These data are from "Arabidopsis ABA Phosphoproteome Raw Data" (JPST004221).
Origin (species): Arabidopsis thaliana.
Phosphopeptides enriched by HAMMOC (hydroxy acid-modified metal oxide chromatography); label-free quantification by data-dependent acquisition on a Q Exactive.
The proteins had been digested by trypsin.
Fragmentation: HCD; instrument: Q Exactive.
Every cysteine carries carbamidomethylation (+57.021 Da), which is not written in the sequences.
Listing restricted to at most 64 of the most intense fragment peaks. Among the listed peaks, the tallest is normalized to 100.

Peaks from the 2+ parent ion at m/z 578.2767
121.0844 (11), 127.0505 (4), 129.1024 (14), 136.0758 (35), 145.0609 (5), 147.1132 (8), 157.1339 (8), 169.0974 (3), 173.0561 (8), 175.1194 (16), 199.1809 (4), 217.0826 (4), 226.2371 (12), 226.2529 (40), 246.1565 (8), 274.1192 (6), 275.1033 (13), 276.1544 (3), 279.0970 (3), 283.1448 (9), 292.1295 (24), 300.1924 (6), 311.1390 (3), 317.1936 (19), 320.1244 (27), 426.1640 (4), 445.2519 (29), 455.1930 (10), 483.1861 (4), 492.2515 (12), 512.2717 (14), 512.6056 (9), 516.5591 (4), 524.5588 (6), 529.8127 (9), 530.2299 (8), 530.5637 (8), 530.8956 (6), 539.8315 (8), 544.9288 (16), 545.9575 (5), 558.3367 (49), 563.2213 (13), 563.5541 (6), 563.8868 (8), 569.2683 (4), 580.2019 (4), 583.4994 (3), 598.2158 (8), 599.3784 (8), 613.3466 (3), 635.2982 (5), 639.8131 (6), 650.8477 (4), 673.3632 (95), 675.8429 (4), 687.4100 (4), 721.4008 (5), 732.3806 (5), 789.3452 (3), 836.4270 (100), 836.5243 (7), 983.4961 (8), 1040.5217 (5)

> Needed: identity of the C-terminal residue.
R = arginine.

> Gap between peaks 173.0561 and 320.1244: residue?
The spacing comes out at 147.0683. That corresponds to phenylalanine (F), residue mass 147.0684.

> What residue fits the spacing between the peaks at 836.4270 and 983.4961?
The gap is 147.0691, which matches phenylalanine (F), residue mass 147.0684.

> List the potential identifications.
* N[Deamidated]GFYDLQAAR (99%)

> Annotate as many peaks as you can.
imm Y (136.0758) | a2 (145.0609) | b2 (173.0561) | y1 (175.1194) | y2 (246.1565) | internal YD (279.0970) | internal FY-CO (283.1448) | a3 (292.1295) | internal FY (311.1390) | y3 (317.1936) | b3 (320.1244) | internal FYD (426.1640) | y4 (445.2519) | a4 (455.1930) | b4 (483.1861) | y8^2+ (492.2515) | y5 (558.3367) | parent-H2O^2+ (569.2683) | b5-H2O (580.2019) | b5 (598.2158) | y6 (673.3632) | y7 (836.4270) | y8 (983.4961) | y9 (1040.5217)

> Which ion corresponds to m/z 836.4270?
Assignment for m/z 836.4270: y7, i.e. the last 7 residues (YDLQAAR), charge 1+.

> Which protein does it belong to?
Leucine--tRNA ligase, cytoplasmic (At1g09620, F4I116), residues 822 to 831 (shared; other genes: 4).